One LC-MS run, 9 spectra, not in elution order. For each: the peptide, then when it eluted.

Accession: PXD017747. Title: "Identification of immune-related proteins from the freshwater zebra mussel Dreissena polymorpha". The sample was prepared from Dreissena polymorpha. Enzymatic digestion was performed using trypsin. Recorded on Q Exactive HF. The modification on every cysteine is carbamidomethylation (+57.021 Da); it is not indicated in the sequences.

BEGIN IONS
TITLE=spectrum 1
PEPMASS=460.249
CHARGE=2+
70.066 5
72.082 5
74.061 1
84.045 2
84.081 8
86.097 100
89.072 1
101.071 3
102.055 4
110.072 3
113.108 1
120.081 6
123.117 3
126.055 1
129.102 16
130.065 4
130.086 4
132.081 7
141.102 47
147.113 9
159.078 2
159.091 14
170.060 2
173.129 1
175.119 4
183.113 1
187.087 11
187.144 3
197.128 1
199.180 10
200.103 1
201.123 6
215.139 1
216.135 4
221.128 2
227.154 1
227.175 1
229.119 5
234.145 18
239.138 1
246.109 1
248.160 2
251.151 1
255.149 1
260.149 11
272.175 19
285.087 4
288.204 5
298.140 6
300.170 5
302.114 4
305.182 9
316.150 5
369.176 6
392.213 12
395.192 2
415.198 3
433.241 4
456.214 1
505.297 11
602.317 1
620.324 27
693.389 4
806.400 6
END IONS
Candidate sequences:
#1 LWDLSASK 0.99
Identified fragments:
ion	m/z
imm K-17	84.08
imm L/I	86.10
y1-18	129.10
y1-17	130.09
y1	147.11
internal SA	159.08
imm W	159.09
internal LS-28	173.13
internal LS-18	183.11
internal LS	201.12
y2-18	216.14
internal DL	229.12
y2	234.15
internal SAS	246.11
a2	272.18
internal DLS-18	298.14
b2	300.17
internal WD	302.11
y3	305.18
internal DLS	316.15
y4	392.21
y7-17^2	395.19
b3	415.20
y5	505.30
y6-18	602.32
y6	620.32
y7	806.40
tR = 52.6 min

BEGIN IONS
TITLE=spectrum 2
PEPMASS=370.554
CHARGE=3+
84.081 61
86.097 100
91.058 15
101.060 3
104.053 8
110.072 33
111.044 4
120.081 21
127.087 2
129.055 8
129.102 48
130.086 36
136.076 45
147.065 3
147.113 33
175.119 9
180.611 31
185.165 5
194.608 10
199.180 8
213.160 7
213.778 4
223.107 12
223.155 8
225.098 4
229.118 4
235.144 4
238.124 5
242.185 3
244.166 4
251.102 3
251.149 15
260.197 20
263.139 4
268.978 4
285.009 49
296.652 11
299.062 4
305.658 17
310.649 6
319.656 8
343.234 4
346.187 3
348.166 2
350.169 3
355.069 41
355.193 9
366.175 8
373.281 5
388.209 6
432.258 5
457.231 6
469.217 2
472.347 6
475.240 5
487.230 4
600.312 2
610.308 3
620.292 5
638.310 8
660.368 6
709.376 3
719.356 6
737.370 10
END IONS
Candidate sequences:
#1 HLHSYVILK 0.99
Identified fragments:
ion	m/z
imm K-17	84.08
imm L/I	86.10
imm H	110.07
y1-18	129.10
y1-17	130.09
imm Y	136.08
y1	147.11
internal VI-28	185.17
b3^2	194.61
internal VI	213.16
internal SY-28	223.11
a2	223.16
internal HS	225.10
b4-18^2	229.12
internal YV-28	235.14
b4^2	238.12
y2-18	242.19
internal SY	251.10
b2	251.15
y2	260.20
internal YV	263.14
b5-18^2	310.65
b5^2	319.66
internal SYV	350.17
y3	373.28
b3	388.21
b4-18	457.23
y4	472.35
b4	475.24
internal HSYV	487.23
a5	610.31
b5-18	620.29
b5	638.31
a6	709.38
b6-18	719.36
b6	737.37
tR = 29.8 min

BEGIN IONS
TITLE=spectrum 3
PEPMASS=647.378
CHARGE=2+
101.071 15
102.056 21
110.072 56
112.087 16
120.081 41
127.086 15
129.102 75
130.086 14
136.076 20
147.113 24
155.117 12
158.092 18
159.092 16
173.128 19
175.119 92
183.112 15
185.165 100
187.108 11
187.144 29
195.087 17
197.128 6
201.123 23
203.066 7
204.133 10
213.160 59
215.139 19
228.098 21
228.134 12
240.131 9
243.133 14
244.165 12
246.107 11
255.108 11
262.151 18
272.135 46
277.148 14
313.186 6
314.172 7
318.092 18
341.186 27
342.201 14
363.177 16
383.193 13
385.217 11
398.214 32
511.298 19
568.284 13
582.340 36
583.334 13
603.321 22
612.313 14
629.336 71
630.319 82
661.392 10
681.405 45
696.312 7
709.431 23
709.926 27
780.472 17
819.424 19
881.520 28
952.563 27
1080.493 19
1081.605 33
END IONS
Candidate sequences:
#1 VLEATVVAIGHGK 0.99
Identified fragments:
ion	m/z
imm E	102.06
imm H	110.07
y1-18	129.10
y1-17	130.09
y1	147.11
a2	185.17
y2-17	187.11
y2	204.13
b2	213.16
internal LEA	314.17
b3	342.20
y4	398.21
y5	511.30
y6	582.34
y7	681.41
y8	780.47
y9	881.52
y10	952.56
y11	1081.61
tR = 43.0 min

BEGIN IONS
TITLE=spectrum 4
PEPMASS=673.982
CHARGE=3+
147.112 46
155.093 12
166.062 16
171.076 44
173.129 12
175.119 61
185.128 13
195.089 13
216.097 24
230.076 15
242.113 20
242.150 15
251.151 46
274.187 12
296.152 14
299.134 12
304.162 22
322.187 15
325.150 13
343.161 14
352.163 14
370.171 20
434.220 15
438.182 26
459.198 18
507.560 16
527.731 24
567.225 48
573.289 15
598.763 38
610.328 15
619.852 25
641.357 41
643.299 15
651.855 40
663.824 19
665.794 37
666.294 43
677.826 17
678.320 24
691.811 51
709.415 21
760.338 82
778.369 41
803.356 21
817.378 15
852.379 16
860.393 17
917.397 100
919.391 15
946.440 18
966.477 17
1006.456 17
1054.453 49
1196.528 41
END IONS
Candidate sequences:
#1 AGSTALHWAAHGGHVECMK 0.99
Identified fragments:
ion	m/z
y1	147.11
internal AL	185.13
internal HG	195.09
b3	216.10
internal LH	251.15
b4-18	299.13
internal ALH	322.19
b5-18	370.17
y3	438.18
y8^2	459.20
y9^2	527.73
y4	567.23
y11^2	598.76
y5	666.29
b14^2	677.83
y12^2	691.81
y13^2	760.34
y6	803.36
y8	917.40
y17^2	946.44
b10	966.48
y9	1054.45
y11	1196.53
tR = 29.8 min

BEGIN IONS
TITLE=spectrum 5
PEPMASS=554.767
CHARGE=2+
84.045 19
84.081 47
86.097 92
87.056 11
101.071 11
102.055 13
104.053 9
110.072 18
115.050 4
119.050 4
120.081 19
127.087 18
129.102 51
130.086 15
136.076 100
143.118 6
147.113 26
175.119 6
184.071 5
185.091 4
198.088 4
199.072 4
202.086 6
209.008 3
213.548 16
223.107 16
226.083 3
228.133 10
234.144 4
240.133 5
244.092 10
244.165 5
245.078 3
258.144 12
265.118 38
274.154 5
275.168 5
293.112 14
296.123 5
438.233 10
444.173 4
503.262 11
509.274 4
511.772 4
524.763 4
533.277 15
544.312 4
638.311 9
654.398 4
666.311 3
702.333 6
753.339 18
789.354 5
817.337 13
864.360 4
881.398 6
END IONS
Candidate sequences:
#1 GGLNEEAYQK 0.99
Identified fragments:
ion	m/z
imm E-18	84.05
imm K-17	84.08
imm L/I	86.10
a2	87.06
imm Q	101.07
imm E	102.06
b2	115.05
y1-18	129.10
y1-17	130.09
imm Y	136.08
y1	147.11
internal NE-18	226.08
b3	228.13
internal NE	244.09
y2-17	258.14
y2	275.17
y3	438.23
internal NEEA	444.17
y4	509.27
y5	638.31
b8-17	817.34
y7-17	864.36
y7	881.40
tR = 25.3 min

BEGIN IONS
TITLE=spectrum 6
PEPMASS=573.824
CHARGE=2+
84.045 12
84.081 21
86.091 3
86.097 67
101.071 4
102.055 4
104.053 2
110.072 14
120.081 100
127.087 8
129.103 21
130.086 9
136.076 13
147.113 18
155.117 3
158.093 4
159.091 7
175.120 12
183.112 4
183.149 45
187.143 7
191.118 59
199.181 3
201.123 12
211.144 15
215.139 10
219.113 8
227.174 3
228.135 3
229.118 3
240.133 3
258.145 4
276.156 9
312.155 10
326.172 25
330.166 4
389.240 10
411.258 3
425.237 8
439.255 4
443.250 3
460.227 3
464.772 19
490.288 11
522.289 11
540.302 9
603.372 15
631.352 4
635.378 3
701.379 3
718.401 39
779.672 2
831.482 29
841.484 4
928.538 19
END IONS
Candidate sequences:
#1 AFPLDLTLEK 0.99
Identified fragments:
ion	m/z
imm E-18	84.05
imm K-17	84.08
imm L/I	86.10
imm E	102.06
imm F	120.08
y1-18	129.10
y1-17	130.09
y1	147.11
internal PL-28	183.15
internal LT-28	187.14
a2	191.12
internal LD-28	201.12
internal PL	211.14
internal LT	215.14
b2	219.11
internal LD	229.12
y2-18	258.15
y2	276.16
internal DLT-18	312.16
internal PLD	326.17
internal DLT	330.17
y3	389.24
internal PLDL	439.26
internal LDLT	443.25
y8^2	464.77
y4	490.29
internal PLDLT	540.30
y5	603.37
y6-17	701.38
y6	718.40
y7	831.48
y8	928.54
tR = 76.1 min

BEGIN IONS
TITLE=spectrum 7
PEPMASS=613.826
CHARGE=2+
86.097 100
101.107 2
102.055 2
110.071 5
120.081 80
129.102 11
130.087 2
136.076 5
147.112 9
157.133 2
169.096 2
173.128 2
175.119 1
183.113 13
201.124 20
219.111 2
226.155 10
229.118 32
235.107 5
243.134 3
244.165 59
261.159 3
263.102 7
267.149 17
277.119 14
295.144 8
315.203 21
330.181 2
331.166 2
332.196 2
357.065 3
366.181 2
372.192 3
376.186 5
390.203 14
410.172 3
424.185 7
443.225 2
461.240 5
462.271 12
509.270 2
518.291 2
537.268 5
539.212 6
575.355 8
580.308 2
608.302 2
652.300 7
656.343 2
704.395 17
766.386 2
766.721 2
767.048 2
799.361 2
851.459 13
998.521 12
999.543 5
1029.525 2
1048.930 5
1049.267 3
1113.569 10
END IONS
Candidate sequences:
#1 IDFFELFAPK 0.99
Identified fragments:
ion	m/z
imm L/I	86.10
imm K	101.11
imm E	102.06
imm F	120.08
y1-18	129.10
y1-17	130.09
y1	147.11
internal AP	169.10
a2	201.12
internal FA	219.11
y2-18	226.16
b2	229.12
internal DF-28	235.11
internal EL	243.13
y2	244.17
internal LF	261.16
internal DF	263.10
internal FF-28	267.15
internal FE	277.12
internal FF	295.14
y3	315.20
internal LFA	332.20
internal FEL-18	372.19
b3	376.19
internal FEL	390.20
internal DFF	410.17
internal FFE	424.19
internal ELFA	461.24
y4	462.27
internal FFEL	537.27
internal DFFE	539.21
y5	575.36
b5	652.30
y6	704.40
y7	851.46
y9	1113.57
tR = 87.8 min

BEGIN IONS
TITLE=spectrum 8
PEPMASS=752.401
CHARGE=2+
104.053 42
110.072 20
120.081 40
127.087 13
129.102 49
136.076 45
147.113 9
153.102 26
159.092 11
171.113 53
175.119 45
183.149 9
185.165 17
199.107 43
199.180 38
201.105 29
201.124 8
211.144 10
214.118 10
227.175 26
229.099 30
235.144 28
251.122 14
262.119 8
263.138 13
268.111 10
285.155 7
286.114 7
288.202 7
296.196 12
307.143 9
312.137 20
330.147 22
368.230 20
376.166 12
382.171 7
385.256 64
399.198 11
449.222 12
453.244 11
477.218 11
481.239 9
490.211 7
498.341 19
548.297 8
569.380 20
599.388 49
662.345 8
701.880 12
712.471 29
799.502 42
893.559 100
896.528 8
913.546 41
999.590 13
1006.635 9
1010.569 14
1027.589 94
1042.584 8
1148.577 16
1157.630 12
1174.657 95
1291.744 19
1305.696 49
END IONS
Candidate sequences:
#1 TPMFNNSITLPIR 0.99
Identified fragments:
ion	m/z
imm M	104.05
imm F	120.08
a2	171.11
y1	175.12
internal LP-28	183.15
b2	199.11
internal PM-28	201.11
internal SI	201.12
internal LP	211.14
internal PM	229.10
internal FN	262.12
y2	288.20
b3-18	312.14
b3	330.15
y3-17	368.23
internal PMF	376.17
y3	385.26
a4	449.22
b4	477.22
internal PMFN	490.21
y4	498.34
y5	599.39
y12^2	701.88
y6	712.47
y7	799.50
y8-17	896.53
y8	913.55
y9-17	1010.57
y9	1027.59
y10-17	1157.63
y10	1174.66
y11	1305.70
tR = 74.0 min

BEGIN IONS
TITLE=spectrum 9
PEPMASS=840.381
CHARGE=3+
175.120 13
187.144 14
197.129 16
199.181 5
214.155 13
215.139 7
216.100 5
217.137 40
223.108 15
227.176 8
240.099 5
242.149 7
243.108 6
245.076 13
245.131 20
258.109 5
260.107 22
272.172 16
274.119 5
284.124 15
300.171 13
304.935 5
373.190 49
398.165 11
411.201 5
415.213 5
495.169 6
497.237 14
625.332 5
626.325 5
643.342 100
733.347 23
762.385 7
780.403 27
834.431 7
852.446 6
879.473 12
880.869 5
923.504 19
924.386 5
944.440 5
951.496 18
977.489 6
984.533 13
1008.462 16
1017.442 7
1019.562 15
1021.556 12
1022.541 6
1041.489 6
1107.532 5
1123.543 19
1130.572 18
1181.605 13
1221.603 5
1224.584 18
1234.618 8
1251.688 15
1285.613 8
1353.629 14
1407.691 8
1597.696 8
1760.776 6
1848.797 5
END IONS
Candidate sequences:
#1 IMQLWSYDEETDEVHPGENVK 0.99
Identified fragments:
ion	m/z
internal QL-28	214.16
a2	217.14
internal QL	242.15
internal DE	245.08
b2	245.13
internal MQ	260.11
internal WS	274.12
internal PGE	284.12
internal LW	300.17
b3	373.19
internal PGEN	398.17
internal SYDE	495.17
internal PGENV	497.24
y6-18	625.33
y6-17	626.33
y6	643.34
y7-18	762.39
y7	780.40
y8	879.47
y15^2	880.87
y16^2	924.39
y17^2	1017.44
y10	1123.54
y11	1224.58
y12	1353.63
y14	1597.70
y15	1760.78
tR = 64.4 min